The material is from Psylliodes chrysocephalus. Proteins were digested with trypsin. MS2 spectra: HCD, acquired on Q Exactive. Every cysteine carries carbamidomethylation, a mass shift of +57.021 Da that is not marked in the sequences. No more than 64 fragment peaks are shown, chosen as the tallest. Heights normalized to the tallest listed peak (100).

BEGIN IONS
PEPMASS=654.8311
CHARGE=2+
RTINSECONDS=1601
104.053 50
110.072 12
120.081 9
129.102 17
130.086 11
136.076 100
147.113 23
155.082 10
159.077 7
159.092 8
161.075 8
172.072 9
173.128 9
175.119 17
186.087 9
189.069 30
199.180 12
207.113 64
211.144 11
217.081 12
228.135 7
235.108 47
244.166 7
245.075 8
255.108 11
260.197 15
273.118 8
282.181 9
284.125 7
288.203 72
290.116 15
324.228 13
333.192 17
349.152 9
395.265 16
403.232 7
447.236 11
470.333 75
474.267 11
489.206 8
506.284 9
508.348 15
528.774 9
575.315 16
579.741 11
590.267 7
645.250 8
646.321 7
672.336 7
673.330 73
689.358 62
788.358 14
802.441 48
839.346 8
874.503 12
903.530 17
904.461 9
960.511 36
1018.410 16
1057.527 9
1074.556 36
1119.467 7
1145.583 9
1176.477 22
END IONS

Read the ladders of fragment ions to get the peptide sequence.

Precursor m/z = 654.8311, charge = 2+, neutral mass = 1307.648 Da.

y ions: C-terminus first, starting mass water plus a proton (19.018):
y1 175.119: +156.101 = R
y2 288.203: +113.084 = L/I
y3 403.232: +115.029 = D
y4 474.267: +71.035 = A
y5 575.315: +101.048 = T
y6 689.358: +114.043 = N
y7 802.441: +113.083 = L/I
y9 960.511: +158.070 = perhaps A + S, or G + T (order unknown)
y10 1074.556: +114.045 = N
y11 1145.583: +71.027 = A
Taking the last y ion from MH+ leaves 163.07 = Y

With a proton (1.007) as the starting point, the b ladder from the N-terminus reads:
b2 235.108: +234.101 = perhaps A + Y, or F + S, or H + P (order unknown)
b3 349.152: +114.044 = N

What the steps support is YAN(158.070 Da)LNTADLR; they leave the rest open. Leu and Ile weigh the same, so both are written L.

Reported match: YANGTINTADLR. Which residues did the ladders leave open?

The gap of 158.070 is GT, calculated 158.069.
Calculated mass 1307.647 Da; observed 1307.648 Da.

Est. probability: 99%
Peak annotations: {"136.08": "Y immonium", "159.08": "internal GT", "172.07": "internal NG", "175.12": "y1", "186.09": "internal AN", "207.11": "a2", "228.14": "internal IN", "235.11": "b2", "255.11": "internal NGT-H2O", "273.12": "internal NGT", "288.20": "y2", "349.15": "b3", "403.23": "y3", "474.27": "y4", "489.21": "b5-H2O", "528.77": "y10-H2O²⁺", "575.32": "y5", "646.32": "precursor-NH3²⁺", "672.34": "y6-NH3", "689.36": "y6", "802.44": "y7", "960.51": "y9", "1057.53": "y10-NH3", "1074.56": "y10", "1145.58": "y11"}